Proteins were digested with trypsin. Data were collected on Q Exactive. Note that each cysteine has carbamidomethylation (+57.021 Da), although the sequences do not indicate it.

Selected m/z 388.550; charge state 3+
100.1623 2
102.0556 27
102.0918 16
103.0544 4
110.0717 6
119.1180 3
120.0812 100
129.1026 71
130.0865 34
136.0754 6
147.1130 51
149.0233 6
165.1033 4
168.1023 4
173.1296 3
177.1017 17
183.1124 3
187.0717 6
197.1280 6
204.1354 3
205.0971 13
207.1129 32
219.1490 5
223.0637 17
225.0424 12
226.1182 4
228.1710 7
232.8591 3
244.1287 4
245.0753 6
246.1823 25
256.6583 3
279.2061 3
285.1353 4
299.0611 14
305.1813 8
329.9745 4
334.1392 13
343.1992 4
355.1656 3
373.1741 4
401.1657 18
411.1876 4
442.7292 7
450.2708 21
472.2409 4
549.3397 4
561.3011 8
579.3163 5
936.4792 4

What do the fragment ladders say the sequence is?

The precursor is at m/z 388.550, its charge is 3+, and its neutral mass is 1162.628 Da.

y ladder as read from the C-terminus, with water plus a proton (19.018) as the base:
y1 147.1130: +128.0952 = K
y2 246.1823: +99.0693 = V
y4 450.2708: +204.0885 = perhaps F + G (order unknown)
y5 579.3163: +129.0455 = E
y(n) 936.4792: +357.1629 = unidentified residues
Gap from the last y ion to MH+: 227.16 = perhaps A + R, or K + V (order unknown)

b ladder, starting at 1.007 for a proton, read from the N-terminus:
b2 228.1710: +227.1637 = perhaps K + V (order unknown)
b3 343.1992: +115.0282 = D
b4 472.2409: +129.0417 = E

The complement of y 579.3163 lies 113.09 from b 472.2409: L/I

So far the sequence reads <gap 227.1637>DELE<gap 204.0885>VK, with masses in place of the unread parts. L = Leu or Ile.

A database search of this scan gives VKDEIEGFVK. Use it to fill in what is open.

VK accounts for the 227.1637 gap (calc. 227.163).
GF accounts for the 204.0885 gap (calc. 204.090).
Whole peptide: calculated 1162.623 Da, measured 1162.628.

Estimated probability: 99%
Peak identities: imm(E) at 102.0556, imm(F) at 120.0812, y1-H2O+ at 129.1026, y1-NH3+ at 130.0865, y1+ at 147.1130, int(GF-CO) at 177.1017, int(EG) at 187.0717, y3++ at 197.1280, int(GF) at 205.0971, b2+ at 228.1710, int(KD) at 244.1287, int(DE) at 245.0753, y2+ at 246.1823, int(EGF) at 334.1392, b3+ at 343.1992, int(KDE) at 373.1741, y4+ at 450.2708, b4+ at 472.2409, y5-H2O+ at 561.3011, y5+ at 579.3163, y8+ at 936.4792